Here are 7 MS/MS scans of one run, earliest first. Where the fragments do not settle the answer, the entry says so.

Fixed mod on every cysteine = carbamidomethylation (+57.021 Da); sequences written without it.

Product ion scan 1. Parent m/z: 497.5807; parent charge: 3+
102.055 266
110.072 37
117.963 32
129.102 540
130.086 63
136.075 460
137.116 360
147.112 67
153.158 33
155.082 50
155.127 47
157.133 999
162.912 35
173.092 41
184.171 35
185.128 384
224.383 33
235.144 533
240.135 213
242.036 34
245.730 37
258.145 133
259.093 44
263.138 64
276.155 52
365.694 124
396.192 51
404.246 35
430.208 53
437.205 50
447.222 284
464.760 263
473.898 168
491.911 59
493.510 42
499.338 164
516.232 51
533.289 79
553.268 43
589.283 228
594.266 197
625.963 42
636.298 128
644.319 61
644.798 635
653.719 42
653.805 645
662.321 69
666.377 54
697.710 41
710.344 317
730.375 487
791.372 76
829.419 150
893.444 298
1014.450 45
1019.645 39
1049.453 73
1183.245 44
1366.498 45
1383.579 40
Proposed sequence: ALEKEEEEEKQ[Deamidated]K
Chance of being right: 0.99
Assignments:
147.112  y1
276.155  y2
404.246  y3
533.289  y4
791.372  y6
396.192  y6 2+
1049.453  y8
589.283  y9 2+
653.805  y10 2+
710.344  y11 2+
473.898  y11 3+
185.128  b2
129.102  y1-H2O
130.086  y1-NH3
258.145  y4-H2O 2+
644.319  y5-H2O
516.232  y8-H2O 2+
644.798  y10-H2O 2+
157.133  a2
491.911  precursor-NH3 3+
259.093  internal EE
102.055  immonium E

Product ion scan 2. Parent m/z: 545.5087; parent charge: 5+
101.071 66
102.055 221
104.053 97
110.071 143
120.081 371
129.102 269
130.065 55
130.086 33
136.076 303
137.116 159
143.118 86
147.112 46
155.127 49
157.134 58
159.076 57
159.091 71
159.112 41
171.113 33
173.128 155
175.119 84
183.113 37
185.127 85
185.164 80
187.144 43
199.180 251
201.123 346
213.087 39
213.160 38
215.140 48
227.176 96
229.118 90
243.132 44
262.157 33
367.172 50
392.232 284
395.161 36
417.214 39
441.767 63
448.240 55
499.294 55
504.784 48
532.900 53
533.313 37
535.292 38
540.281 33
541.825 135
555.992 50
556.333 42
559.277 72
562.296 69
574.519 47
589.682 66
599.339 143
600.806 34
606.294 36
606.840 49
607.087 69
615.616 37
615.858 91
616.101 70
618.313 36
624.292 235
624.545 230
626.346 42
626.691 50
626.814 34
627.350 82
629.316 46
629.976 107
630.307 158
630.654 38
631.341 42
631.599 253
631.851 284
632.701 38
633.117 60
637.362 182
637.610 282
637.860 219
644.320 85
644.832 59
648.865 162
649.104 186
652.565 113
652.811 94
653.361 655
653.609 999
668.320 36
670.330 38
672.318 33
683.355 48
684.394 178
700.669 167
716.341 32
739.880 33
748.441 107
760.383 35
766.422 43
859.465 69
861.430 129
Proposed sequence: ISVREPM[Oxidation]QTGIKAVDSLVPIGRGQR
Chance of being right: 0.90
Assignments:
175.119  y1
392.232  y7 2+
441.767  y8 2+
541.825  y10 2+
599.339  y11 2+
684.394  y13 2+
748.441  y14 2+
499.294  y14 3+
555.992  y16 3+
589.682  y17 3+
201.123  b2
533.313  y10-NH3 2+
183.113  b2-H2O
173.128  a2
101.071  immonium Q
102.055  immonium E
104.053  immonium M

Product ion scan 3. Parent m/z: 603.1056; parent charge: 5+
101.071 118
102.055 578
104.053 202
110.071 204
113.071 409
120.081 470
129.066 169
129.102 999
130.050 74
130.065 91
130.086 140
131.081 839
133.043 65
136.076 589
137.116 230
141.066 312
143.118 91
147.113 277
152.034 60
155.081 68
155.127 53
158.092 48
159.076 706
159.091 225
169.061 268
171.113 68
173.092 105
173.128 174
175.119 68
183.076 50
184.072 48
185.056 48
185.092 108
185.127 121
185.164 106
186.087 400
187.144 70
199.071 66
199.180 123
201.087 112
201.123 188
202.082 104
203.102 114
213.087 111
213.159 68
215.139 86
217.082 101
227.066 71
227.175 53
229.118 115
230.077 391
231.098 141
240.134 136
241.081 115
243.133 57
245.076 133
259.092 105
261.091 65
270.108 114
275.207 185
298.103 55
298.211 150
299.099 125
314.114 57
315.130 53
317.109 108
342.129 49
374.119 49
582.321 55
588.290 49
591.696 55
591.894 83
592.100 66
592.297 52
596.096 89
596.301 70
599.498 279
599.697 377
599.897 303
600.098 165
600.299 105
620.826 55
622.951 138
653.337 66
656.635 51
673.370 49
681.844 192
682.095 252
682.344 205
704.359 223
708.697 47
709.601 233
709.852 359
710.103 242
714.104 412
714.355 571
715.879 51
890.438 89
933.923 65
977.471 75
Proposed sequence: GTEDEVEKYSESVKEAQEKLEQAEKK
Chance of being right: 0.60
Assignments:
147.113  y1
275.207  y2
715.879  y12 2+
582.321  y15 3+
708.697  y18 3+
591.696  y25 5+
159.076  b2
129.102  y1-H2O
130.086  y1-NH3
141.066  b2-H2O
270.108  b3-H2O
131.081  a2
599.498  precursor-H2O 5+
599.697  precursor-NH3 5+
374.119  internal EDE
101.071  immonium Q
102.055  immonium E
136.076  immonium Y
591.894  y25 5+ 13C
592.100  y25 5+ 13C2
592.297  y25 5+ 13C3
599.897  precursor-NH3 5+ 13C
600.098  precursor-NH3 5+ 13C2
600.299  precursor-NH3 5+ 13C3

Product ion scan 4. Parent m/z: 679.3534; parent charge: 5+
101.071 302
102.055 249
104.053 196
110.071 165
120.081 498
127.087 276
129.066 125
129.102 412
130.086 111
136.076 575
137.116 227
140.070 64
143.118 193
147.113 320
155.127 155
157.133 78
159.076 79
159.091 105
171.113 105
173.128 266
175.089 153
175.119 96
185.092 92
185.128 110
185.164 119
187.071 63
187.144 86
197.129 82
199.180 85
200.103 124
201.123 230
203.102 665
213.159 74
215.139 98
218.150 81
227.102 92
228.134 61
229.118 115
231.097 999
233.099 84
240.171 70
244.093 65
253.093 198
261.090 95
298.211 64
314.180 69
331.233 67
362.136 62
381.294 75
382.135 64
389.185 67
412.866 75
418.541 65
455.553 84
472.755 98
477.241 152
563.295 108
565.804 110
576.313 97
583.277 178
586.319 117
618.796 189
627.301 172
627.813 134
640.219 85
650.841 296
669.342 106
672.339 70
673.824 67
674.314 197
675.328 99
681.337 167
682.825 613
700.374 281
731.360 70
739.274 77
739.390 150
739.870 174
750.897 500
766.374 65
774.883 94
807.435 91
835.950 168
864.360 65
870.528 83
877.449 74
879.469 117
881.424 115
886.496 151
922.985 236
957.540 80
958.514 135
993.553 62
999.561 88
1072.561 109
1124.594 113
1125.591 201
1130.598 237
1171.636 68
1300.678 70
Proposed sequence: N[Deamidated]HEEEVKGLQAQIASSGLTVEVDAPKSQDLAK
Chance of being right: 0.99
Assignments:
147.113  y1
218.150  y2
331.233  y3
886.496  y8
957.540  y9
1072.561  y10
1171.636  y11
586.319  y11 2+
1300.678  y12
650.841  y12 2+
700.374  y13 2+
750.897  y14 2+
807.435  y15 2+
835.950  y16 2+
879.469  y17 2+
922.985  y18 2+
253.093  b2
382.135  b3
640.219  b5
583.277  b10 2+
389.185  b10 3+
618.796  b11 2+
412.866  b11 3+
682.825  b12 2+
455.553  b12 3+
774.883  b14 2+
129.102  y1-H2O
130.086  y1-NH3
201.123  y2-NH3
673.824  b12-H2O 2+
674.314  b12-NH3 2+
766.374  b14-NH3 2+
881.424  b17-H2O 2+
101.071  immonium Q
102.055  immonium E
110.071  immonium H

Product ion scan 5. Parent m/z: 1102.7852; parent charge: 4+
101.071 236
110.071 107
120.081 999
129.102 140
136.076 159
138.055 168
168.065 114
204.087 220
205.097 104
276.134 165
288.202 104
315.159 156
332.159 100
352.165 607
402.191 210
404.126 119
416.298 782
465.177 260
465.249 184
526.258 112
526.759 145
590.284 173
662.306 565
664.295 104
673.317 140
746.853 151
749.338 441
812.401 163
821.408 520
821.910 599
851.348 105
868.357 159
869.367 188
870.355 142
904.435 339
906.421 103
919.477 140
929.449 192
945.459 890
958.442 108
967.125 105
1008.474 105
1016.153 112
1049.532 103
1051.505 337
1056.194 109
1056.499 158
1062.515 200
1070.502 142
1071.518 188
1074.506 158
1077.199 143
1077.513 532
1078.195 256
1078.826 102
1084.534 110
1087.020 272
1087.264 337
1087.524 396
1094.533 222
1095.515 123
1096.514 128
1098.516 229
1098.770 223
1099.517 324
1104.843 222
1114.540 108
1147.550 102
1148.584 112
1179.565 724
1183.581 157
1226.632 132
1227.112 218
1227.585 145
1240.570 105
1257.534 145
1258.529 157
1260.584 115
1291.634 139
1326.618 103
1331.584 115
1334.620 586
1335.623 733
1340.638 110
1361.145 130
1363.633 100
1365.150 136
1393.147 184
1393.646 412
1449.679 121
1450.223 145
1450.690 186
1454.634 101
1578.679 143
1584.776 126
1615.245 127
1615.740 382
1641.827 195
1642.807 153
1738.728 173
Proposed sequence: FRCPETLFQPSFIGM[Oxidation]ESAGIHETTYNSIMKCDIDIRK
Chance of being right: 0.85
Other contenders: FRCPETLFQPSFIGMESAGIHETTYNSIM[Oxidation]KCDIDIRK 0.05
The site of the modification is ambiguous.
Assignments, taking the likeliest candidate:
416.298  y3
919.477  y7
929.449  y15 2+
1062.515  y17 2+
1147.550  y19 2+
1393.147  y24 2+
1449.679  y25 2+
1615.245  y28 2+
1077.199  y28 3+
904.435  b7
1051.505  b8
526.258  b8 2+
1179.565  b9
590.284  b9 2+
1363.633  b11
812.401  b13 2+
1326.618  b23 2+
1615.740  b28 2+
1077.513  b28 3+
1331.584  b34 3+
129.102  y1-H2O
1361.145  y24-CH4SO 2+
673.317  b11-H2O 2+
746.853  b12-H2O 2+
1098.516  precursor-NH3 4+
332.159  internal PSF
101.071  immonium Q
110.071  immonium H
120.081  immonium F
136.076  immonium Y
526.759  b8 2+ 13C
1098.770  precursor-NH3 4+ 13C
1393.646  y24 2+ 13C

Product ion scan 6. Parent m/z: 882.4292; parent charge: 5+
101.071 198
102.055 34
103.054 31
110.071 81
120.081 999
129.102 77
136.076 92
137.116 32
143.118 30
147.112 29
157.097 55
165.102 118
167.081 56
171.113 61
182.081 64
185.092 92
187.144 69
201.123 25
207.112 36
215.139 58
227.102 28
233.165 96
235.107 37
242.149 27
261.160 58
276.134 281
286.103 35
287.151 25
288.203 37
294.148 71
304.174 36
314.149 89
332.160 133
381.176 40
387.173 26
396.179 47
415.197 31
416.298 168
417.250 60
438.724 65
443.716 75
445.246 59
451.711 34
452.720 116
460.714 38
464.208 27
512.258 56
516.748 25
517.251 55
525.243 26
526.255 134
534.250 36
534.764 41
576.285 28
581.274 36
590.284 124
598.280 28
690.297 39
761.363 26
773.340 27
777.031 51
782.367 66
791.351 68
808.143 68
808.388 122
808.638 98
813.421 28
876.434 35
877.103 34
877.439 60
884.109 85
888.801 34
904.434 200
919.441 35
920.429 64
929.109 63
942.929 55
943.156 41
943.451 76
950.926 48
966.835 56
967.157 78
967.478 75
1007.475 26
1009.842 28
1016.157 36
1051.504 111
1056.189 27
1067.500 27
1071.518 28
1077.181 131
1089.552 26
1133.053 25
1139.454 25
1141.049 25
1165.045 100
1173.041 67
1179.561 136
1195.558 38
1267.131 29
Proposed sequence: FRCPETLFQPSFIGMESAGIHETTYNSIM[Oxidation]KCDIDIRK
Chance of being right: 0.55
Other contenders: FRCPETLFQPSFIGM[Oxidation]ESAGIHETTYNSIMKCDIDIRK 0.35
The site of the modification is ambiguous.
Assignments, taking the likeliest candidate:
147.112  y1
416.298  y3
929.109  y24 3+
1077.181  y28 3+
304.174  b2
464.208  b3
690.297  b5
791.351  b6
396.179  b6 2+
904.434  b7
452.720  b7 2+
1051.504  b8
526.255  b8 2+
1179.561  b9
590.284  b9 2+
129.102  y1-H2O
287.151  b2-NH3
773.340  b6-H2O
387.173  b6-H2O 2+
443.716  b7-H2O 2+
517.251  b8-H2O 2+
581.274  b9-H2O 2+
876.434  a7
143.118  internal IG-CO
157.097  internal PS-CO
167.081  internal PS-H2O
171.113  internal IG
185.092  internal PS
187.144  internal TL-CO
201.123  internal SI
207.112  internal SF-CO
215.139  internal TL
227.102  internal PE
233.165  internal LF-CO
235.107  internal SF
242.149  internal AGI
261.160  internal LF
276.134  internal FQ
314.149  internal PSF-H2O
332.160  internal PSF
445.246  internal PSFI
101.071  immonium Q
102.055  immonium E
110.071  immonium H
120.081  immonium F
136.076  immonium Y

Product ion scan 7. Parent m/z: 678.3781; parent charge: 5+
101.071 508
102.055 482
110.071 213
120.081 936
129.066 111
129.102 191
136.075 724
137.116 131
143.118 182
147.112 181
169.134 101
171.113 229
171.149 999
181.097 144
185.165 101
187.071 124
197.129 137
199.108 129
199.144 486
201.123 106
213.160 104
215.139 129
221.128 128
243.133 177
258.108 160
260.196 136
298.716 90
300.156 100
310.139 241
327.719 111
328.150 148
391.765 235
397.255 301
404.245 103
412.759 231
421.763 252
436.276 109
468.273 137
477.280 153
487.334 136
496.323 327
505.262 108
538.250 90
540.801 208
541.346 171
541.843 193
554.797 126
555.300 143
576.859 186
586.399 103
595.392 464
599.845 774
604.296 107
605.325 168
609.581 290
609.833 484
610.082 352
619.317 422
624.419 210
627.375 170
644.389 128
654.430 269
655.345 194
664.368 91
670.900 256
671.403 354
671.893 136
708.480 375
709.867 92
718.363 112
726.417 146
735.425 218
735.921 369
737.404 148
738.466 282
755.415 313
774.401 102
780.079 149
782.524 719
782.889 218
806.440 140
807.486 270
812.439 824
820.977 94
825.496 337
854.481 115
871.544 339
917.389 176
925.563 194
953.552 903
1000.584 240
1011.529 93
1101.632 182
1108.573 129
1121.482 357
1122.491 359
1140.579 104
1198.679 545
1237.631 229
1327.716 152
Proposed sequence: VVLRGVGGSQPPDIDKTELVEPTEYLVVHLK
Chance of being right: 0.99
Assignments:
147.112  y1
260.196  y2
397.255  y3
496.323  y4
595.392  y5
708.480  y6
871.544  y7
436.276  y7 2+
1000.584  y8
1101.632  y9
1198.679  y10
599.845  y10 2+
1327.716  y11
664.368  y11 2+
780.079  y20 3+
812.439  y21 3+
199.144  b2
624.419  b6
738.466  b8
825.496  b9
953.552  b10
477.280  b10 2+
129.102  y1-H2O
807.486  b9-H2O
404.245  b9-H2O 2+
468.273  b10-H2O 2+
171.149  a2
925.563  a10
171.113  internal PT-CO
181.097  internal PT-H2O
185.165  internal VL-CO
199.108  internal PT
213.160  internal VL
215.139  internal EL-CO
243.133  internal EL
310.139  internal PPD
328.150  internal EPT
505.262  internal EYLV
538.250  internal PPDID
604.296  internal PTEYL
101.071  immonium Q
102.055  immonium E
110.071  immonium H
136.075  immonium Y

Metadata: Sample: Homo sapiens. Recorded for this sample: material: prostate tissue (FFPE radical prostatectomy); extract: whole cell protein extract, SAX fractionated; method: Super-SILAC spike-in reference, Q Exactive. Enzymatic digestion was performed using trypsin. Peptides were fragmented with HCD.